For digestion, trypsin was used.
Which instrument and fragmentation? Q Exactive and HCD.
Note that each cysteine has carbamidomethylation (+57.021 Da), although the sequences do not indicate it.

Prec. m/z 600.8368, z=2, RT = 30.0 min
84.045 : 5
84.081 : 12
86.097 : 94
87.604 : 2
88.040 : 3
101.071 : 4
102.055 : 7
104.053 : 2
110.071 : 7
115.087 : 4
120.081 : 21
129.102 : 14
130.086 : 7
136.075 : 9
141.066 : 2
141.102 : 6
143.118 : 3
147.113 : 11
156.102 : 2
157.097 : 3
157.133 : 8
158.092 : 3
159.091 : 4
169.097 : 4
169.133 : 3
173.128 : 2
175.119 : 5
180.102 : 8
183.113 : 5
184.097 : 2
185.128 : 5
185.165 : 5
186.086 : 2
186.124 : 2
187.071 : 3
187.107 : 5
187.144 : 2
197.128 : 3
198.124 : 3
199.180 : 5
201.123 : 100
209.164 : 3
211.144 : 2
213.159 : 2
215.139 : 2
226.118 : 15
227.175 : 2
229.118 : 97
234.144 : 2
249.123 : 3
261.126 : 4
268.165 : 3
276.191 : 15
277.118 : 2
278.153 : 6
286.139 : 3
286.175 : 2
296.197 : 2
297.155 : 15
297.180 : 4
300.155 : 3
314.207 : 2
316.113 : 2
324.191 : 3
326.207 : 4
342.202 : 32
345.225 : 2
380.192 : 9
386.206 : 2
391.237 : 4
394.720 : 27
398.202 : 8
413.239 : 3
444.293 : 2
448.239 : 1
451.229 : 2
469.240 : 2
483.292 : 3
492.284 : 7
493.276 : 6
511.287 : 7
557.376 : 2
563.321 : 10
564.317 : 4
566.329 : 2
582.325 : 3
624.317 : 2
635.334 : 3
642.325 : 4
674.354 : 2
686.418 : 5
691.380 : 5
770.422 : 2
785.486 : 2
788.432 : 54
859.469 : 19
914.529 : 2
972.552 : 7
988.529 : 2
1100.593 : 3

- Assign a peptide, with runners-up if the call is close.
  DLLAPQATLMK [high, 99%]

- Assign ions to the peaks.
  147.113 [y1+ +K], 278.153 [y2+ +M], 391.237 [y3+ +L], 492.284 [y4+ +T], 563.321 [y5+ +A], 691.380 [y6+ +Q], 788.432 [y7+ +P], 394.720 [y7++], 859.469 [y8+ +A], 972.552 [y9+ +L], 229.118 [b2+ +DL], 342.202 [b3+ +L], 413.239 [b4+ +A], 129.102 [y1-H2O+], 130.086 [y1-NH3+], 261.126 [y2-NH3+], 674.354 [y6-NH3+], 770.422 [y7-H2O+], 386.206 [y7-NH3++], 324.191 [b3-H2O+], 88.040 [a1+], 201.123 [a2+], 314.207 [a3+], 141.102 [int AP-CO], 157.133 [int LA-CO], 169.097 [int AP], 185.128 [int LA], 187.144 [int TL-CO], 197.128 [int TL-H2O], 198.124 [int PQ-CO], 199.180 [int LL-CO], 215.139 [int TL], 226.118 [int PQ], 227.175 [int LL], 268.165 [int ATL-H2O], 286.175 [int ATL], 297.155 [int APQ], 398.202 [int PQAT], 511.287 [int PQATL], 642.325 [int PQATLM], 84.045 [immonium Q-NH3], 84.081 [immonium K-NH3], 86.097 [immonium L/I], 101.071 [immonium Q], 104.053 [immonium M]

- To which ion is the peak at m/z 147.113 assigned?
  The peak at m/z 147.113 belongs to y1+, i.e. the last residue (K), charge 1+.

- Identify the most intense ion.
  The peak at m/z 201.123 is the ion a2+, which here means the first 2 residues (DL), charge 1+, minus CO.